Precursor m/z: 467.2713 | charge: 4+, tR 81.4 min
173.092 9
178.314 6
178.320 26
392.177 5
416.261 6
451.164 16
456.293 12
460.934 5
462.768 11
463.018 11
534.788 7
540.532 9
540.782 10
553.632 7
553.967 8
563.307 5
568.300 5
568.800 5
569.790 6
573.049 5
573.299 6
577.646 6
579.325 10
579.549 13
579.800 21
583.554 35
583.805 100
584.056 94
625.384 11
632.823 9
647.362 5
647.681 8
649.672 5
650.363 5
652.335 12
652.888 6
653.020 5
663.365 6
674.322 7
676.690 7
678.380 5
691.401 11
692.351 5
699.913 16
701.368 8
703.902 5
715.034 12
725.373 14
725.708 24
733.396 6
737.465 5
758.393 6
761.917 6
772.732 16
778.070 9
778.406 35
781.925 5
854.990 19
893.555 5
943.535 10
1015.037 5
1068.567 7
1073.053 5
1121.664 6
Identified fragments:
- c15++, 854.99
- prec-H2O++++, 462.77
- prec-NH3++++, 463.02
- y4, 579.33
- c12++, 652.89
- y3, 416.26
- y6-H2O, 733.40
- z4, 563.31
- y5, 650.36
Assignment: KPVHIENLALTAYLQR [0.45]; else KPVHLENLALTAYLQR [0.45]
The sequence fits with Ile and with Leu.

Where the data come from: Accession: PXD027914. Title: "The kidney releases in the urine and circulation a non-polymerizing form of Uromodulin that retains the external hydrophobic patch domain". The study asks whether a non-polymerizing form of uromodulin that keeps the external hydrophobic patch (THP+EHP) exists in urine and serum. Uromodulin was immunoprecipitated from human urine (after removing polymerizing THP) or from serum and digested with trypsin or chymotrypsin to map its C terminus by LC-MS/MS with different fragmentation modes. The sample: organism: Homo sapiens; method: Orbitrap Fusion Lumos, trypsin digest, EThcD. Protease used: trypsin. Spectra were acquired by EThcD fragmentation.